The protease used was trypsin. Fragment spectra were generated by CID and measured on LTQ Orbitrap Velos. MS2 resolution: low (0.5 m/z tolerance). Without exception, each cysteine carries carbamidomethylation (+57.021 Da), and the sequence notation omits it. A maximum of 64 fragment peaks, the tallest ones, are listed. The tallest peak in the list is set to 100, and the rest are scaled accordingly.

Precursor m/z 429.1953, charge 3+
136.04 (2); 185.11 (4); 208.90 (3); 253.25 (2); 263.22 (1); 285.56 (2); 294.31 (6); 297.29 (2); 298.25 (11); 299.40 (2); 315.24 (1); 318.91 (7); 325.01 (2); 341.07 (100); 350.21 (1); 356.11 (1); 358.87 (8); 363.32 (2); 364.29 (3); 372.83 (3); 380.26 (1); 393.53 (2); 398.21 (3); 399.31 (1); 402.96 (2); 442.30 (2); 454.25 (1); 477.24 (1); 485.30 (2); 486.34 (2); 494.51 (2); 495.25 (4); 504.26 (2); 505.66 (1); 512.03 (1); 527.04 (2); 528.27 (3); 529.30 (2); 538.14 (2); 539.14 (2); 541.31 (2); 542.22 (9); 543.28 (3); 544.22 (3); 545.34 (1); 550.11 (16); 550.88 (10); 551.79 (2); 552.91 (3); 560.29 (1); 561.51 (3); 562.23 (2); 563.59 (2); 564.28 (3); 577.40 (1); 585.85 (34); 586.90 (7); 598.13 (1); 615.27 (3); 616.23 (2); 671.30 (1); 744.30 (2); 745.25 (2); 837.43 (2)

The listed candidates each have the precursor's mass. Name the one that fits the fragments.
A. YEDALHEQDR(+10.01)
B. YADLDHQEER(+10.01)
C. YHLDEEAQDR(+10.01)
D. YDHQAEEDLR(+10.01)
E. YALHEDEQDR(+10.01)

Option D. Compare the matched b and y ions: 3 for A, 5 for B, 4 for C, 13 for D and 4 for E.

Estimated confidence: very strong
Fragment matches:
| m/z | ion |
|---|---|
| 298.25 | y2+ |
| 542.22 | y4+ |
| 185.11 | y1+ |
| 372.83 | b6++ |
| 544.22 | b4+ |
| 543.28 | y4+ isotope |
| 398.21 | b3-H2O+ |
| 615.27 | b5+ |
| 545.34 | b4+ isotope |